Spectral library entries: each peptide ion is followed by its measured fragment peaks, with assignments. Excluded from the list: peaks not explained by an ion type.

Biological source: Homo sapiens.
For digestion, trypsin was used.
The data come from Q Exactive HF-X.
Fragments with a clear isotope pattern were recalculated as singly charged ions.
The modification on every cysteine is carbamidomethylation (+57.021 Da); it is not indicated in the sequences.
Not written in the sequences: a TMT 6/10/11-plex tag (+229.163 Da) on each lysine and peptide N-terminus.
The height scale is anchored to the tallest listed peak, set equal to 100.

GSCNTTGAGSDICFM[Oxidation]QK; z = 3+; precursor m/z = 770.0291
120.08 22 immonium F
133.04 29 immonium C(cam)
159.08 6 TG internal
230.17 53 tag ion
242.08 14 GSD-H2O internal
260.09 12 GSD internal
274.12 7 IC internal
280.11 25 CF-CO internal
308.11 12 CF internal
331.12 9 AGSD internal
374.22 10 b2
376.28 91 y1
487.31 27 y2-NH3
504.33 83 y2
506.26 6 a3
534.25 19 b3
587.37 64 y3-CH4SO
620.30 10 a4
648.30 49 b4
651.37 46 y3
721.35 20 a5
731.33 30 b5-H2O
734.44 73 y4-CH4SO
749.35 58 b5
798.44 29 y4
822.40 11 a6
832.38 35 b6-H2O
850.39 46 b6
889.40 61 b7-H2O
894.47 73 y5-CH4SO
907.42 54 b7
950.46 14 a8
958.47 28 y5
978.45 44 b8
1007.56 10 y6-CH4SO
1035.47 19 b9
1122.50 7 b10
1122.58 6 y7-CH4SO
1219.52 24 b11-H2O
1237.53 100 b11
1266.63 7 y9-CH4SO
1350.62 7 b12
Match confidence: 99%

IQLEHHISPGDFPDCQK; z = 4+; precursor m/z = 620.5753
101.07 11 immonium Q
102.05 6 immonium E
110.07 100 immonium H
120.08 52 immonium F
133.04 10 immonium C(cam)
230.17 83 tag ion
270.11 11 PGD internal
343.25 6 b1
357.14 5 SPGD internal
376.28 73 y1
471.32 25 b2
487.31 12 y2-NH3
494.28 10 b6²⁺
504.34 17 y2
584.40 8 b3
664.37 8 y3
713.44 28 b4
850.50 15 b5
Match confidence: 99%

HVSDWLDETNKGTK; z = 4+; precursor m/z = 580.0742
110.07 66 immonium H
159.09 78 immonium W
230.17 98 tag ion
277.17 7 b3²⁺
339.23 6 a1
367.23 40 b1
376.28 34 y1
466.30 16 b2
477.32 8 y2
503.33 9 y5²⁺
534.34 18 y3
553.33 7 b3
668.36 100 b4
1106.69 19 y6
1235.73 18 y7
1350.76 40 y8
1463.85 5 y9
Match confidence: 99%